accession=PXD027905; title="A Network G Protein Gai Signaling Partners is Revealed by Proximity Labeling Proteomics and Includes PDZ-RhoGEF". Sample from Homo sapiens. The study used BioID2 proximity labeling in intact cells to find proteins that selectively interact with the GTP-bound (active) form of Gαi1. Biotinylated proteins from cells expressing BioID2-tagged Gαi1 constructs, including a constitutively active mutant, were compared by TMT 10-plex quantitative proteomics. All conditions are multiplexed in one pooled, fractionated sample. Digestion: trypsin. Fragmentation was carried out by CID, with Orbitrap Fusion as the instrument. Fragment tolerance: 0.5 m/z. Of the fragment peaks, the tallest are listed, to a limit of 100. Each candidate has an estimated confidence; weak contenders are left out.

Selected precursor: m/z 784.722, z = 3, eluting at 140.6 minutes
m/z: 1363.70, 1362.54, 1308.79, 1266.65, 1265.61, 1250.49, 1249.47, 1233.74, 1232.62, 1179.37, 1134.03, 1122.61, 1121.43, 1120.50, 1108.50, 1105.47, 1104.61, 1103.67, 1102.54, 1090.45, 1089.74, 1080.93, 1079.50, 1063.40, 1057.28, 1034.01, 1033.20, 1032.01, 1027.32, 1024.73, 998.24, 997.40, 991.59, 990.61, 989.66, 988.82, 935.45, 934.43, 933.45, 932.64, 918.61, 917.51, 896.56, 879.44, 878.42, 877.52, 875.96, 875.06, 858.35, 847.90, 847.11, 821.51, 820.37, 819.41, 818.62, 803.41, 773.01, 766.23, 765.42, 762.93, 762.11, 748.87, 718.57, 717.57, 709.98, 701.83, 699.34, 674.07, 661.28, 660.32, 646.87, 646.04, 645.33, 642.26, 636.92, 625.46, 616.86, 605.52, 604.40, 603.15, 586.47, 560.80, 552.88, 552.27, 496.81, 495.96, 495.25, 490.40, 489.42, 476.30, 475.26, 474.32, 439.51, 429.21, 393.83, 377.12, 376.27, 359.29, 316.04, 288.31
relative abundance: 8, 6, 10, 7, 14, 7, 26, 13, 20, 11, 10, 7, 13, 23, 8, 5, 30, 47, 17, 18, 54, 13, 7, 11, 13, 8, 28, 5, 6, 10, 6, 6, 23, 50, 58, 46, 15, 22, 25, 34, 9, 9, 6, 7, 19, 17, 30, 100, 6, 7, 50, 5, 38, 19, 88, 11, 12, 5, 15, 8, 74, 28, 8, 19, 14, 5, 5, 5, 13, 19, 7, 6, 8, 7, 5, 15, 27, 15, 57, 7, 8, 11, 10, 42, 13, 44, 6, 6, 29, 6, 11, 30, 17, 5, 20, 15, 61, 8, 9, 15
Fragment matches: 288.31: y_2, 359.29: y_3, 474.32: y_4, 660.32: y_6, 820.37: y_7, 934.43: y_8, 1063.40: y_9, 1120.50: y_10, 560.80: y_10++, 1249.47: y_11, 625.46: y_11++, 1362.54: y_12, 875.06: y_15++, 604.40: b_3, 877.52: b_5, 495.96: b_6++, 1103.67: b_7, 1232.62: b_8, 645.33: b_9++, 709.98: b_10++, 847.11: b_12++, 997.40: b_15++, 1033.20: b_16++, 1089.74: b_17++, 642.26: y_6-H2O, 803.41: y_7-NH3, 475.26: y_4 iso1, 605.52: b_3 iso1, 821.51: y_7 iso1, 935.45: y_8 iso1, 1104.61: b_7 iso1, 1121.43: y_10 iso1, 1233.74: b_8 iso1, 1250.49: y_11 iso1
Candidates: {"[TMT6plex]-VFQC[Carbamidomethyl]LLIEGENC[Carbamidomethyl]GEDALR": 0.99}
Modified residues: a TMT 6/10/11-plex tag on the N-terminus, carbamidomethylation on C4 and carbamidomethylation on C12
Molecular formula: C97[13C]4H163N26[15N]O33S2
Share of listed intensity explained: 42%
Source protein: S-adenosylmethionine-dependent nucleotide dehydratase RSAD2 (RSAD2, Q8WXG1)
Location: 247-264
Precursor neutral mass: 2351.144 Da